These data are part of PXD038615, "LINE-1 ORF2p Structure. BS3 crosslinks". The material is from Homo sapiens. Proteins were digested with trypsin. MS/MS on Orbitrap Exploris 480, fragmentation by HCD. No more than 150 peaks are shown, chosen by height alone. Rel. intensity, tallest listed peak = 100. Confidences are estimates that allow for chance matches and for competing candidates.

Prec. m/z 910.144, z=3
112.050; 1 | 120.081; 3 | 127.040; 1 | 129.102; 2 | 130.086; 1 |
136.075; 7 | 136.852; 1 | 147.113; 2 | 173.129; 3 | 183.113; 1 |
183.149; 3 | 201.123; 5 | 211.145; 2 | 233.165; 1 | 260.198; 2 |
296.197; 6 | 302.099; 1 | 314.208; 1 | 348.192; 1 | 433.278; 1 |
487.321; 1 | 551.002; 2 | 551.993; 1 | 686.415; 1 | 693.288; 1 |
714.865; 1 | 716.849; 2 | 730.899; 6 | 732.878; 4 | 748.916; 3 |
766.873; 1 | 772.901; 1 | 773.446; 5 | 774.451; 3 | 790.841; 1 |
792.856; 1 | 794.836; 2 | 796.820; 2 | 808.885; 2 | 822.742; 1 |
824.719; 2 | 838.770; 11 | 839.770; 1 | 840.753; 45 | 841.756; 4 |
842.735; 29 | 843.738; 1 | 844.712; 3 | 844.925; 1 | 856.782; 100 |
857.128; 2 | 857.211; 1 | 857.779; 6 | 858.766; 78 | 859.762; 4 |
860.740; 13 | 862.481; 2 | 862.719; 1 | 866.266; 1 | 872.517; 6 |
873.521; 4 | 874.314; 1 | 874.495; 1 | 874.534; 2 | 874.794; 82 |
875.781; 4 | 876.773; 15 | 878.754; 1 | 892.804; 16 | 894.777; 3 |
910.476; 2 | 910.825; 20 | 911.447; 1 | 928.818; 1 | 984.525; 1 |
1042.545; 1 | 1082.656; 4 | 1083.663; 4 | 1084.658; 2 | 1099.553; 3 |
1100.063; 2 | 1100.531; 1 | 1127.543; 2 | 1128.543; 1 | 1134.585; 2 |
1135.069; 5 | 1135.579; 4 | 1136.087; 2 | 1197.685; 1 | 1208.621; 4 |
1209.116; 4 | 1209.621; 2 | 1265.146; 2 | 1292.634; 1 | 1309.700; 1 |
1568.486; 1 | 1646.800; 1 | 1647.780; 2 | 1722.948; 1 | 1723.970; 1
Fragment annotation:
136.075 imm Y
296.197 b3-H2O
872.517 y8
730.899 y13++
773.446 y7
201.123 b2
873.521 y8 M+1
1082.656 y10
1083.663 y10 M+1
173.129 a2
120.081 imm F
774.451 y7 M+1
1134.585 y20++
129.102 y1-H2O
147.113 y1
1084.658 y10 M+2
260.198 y2
487.321 y4
1646.800 b14
686.415 y6
314.208 b3
183.113 b2-H2O
1722.948 y15
130.086 y1-NH3
Sequence: LSLFADDMIVYLENPIVSAQNLLK, carrying a sodium ion in place of a proton (+21.982 Da) at an undetermined site, probability 40%
Observed mass: 2727.410 Da